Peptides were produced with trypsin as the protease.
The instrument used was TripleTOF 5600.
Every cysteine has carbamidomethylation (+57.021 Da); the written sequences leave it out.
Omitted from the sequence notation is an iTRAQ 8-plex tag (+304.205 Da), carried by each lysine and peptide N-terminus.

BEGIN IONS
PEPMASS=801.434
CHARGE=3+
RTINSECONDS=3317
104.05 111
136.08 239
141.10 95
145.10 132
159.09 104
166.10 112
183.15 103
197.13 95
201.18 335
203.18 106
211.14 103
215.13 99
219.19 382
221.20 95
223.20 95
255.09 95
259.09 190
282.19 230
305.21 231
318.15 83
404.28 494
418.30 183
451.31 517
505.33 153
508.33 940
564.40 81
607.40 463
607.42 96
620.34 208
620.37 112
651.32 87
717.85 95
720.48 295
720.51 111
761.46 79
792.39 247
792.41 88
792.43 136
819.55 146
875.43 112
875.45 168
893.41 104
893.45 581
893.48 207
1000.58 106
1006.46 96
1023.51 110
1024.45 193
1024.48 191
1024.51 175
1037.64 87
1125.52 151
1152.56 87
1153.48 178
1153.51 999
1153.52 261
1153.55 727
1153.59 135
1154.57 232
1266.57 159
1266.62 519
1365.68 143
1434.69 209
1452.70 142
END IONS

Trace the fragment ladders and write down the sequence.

Charge 3+ and m/z 801.434 put the neutral mass of the precursor at 2401.280 Da.

In the y series, reading runs from the C-terminus and begins at water plus a proton (19.018):
y1 451.31: +432.29 = K(+304.21)
y2 508.33: +57.02 = G
y3 607.40: +99.07 = V
y4 720.48: +113.08 = L/I
y5 819.55: +99.07 = V
Delta mass, final y ion to intact peptide (MH+): 1582.74 = residues not identified by this step

b ladder from the N-terminus, baseline proton = 1.007:
b1 404.28: +403.27 = V with the terminal +304.21
b2 505.33: +101.05 = T
b3 620.34: +115.01 = D
b 893.45: +273.11 = a gap that fits C(+57.02) + L/I, or S + W (order open)
b 1024.48: +131.03 = M
b 1266.62: +242.14 = a gap that fits E + L/I (order open)
b 1365.68: +99.06 = V
b 1452.70: +87.02 = S

Between the cleavages of b 1452.70 and y 819.55, by the precursor mass: 131.04 = M

What the steps support is VTD<gap 273.11>M<gap 242.14>VSMVLVGK; they leave the rest open. L is written for L/I.

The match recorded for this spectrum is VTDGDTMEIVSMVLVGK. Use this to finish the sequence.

273.11: GDT, 273.096 by calculation
242.14: EI, 242.127 by calculation
The peptide's calculated mass is 2401.306 Da.

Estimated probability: 99%
Interpreted peaks:
mz,ion
104.05,imm. M
305.21,cleaved tag
318.15,VSM internal
404.28,b1
451.31,y1
505.33,b2
508.33,y2
607.40,y3
620.34,b3
720.48,y4
792.41,b5
819.55,y5
875.45,b6-18
893.45,b6
1006.46,b7-18
1024.48,b7
1037.64,y7
1153.55,b8
1266.62,b9
1365.68,b10
1434.69,b11-18
1452.70,b11